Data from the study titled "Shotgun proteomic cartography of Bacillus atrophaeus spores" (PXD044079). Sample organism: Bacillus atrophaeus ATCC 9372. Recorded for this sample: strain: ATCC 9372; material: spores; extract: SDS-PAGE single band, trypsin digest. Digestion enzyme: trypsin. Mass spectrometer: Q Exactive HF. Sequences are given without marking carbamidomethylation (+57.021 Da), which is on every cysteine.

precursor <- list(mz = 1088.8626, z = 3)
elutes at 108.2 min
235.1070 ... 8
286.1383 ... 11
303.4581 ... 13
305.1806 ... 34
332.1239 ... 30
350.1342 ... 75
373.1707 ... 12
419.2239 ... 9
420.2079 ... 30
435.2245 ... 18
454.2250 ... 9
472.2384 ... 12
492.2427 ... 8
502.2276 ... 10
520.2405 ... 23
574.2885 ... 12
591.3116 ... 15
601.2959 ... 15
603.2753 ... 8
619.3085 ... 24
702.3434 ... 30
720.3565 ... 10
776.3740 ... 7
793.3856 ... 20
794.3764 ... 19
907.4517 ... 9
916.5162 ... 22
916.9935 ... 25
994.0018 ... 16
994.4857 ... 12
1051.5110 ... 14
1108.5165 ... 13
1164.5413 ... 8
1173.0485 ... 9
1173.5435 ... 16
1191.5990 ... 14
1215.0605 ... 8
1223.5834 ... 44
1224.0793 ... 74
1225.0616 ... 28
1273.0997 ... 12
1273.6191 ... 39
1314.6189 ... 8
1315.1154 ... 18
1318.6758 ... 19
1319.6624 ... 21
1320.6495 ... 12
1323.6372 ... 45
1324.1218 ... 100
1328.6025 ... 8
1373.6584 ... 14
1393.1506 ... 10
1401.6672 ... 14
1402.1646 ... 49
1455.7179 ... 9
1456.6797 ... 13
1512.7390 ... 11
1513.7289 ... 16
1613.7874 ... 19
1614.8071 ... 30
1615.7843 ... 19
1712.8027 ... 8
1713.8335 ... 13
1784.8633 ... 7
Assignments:
ion	m/z
b3	350.1342
y24(2+) iso1	1224.0793
y26(2+)	1323.6372
y24(2+)	1223.5834
y3	305.1806
b3-H2O	332.1239
b7-H2O	702.3434
b6	619.3085
b5	520.2405
y7	793.3856
y13	1318.6758
y16	1613.7874
y26-NH3(2+)	1315.1154
y23(2+) iso1	1173.5435
a6	591.3116
b6-H2O	601.2959
y28(2+)	1401.6672
y22(2+)	1108.5165
y25(2+)	1273.0997
internal SDLG	373.1707
y15	1512.7390
internal DLG	286.1383
b5-H2O	502.2276
y28-NH3(2+)	1393.1506
b7	720.3565
y14	1455.7179
y4	419.2239
y23(2+)	1173.0485
y24-NH3(2+)	1215.0605
b2	235.1070
y26-H2O(2+)	1314.6189
a5	492.2427
b11	1164.5413
Suggested sequence: FSDLGVTVTEDDTTAVTGHGAGNLICTLNGTK (0.99)
Mods: only the fixed ones
Calculated monoisotopic mass: 3263.5616 Da
Mass error: +1.3 ppm
Intensity explained: 52%
Bonds covered: 17 of 31
From protein: Deacylase (BATR1942_10265, A0ABM5LYL4)
Location: 35-66
Taxon: Bacillus atrophaeus
Neutral mass: 3263.566 Da
Order taken from the database: F1-S2, D12-V16, G20-I25, C26-L28, G30-K32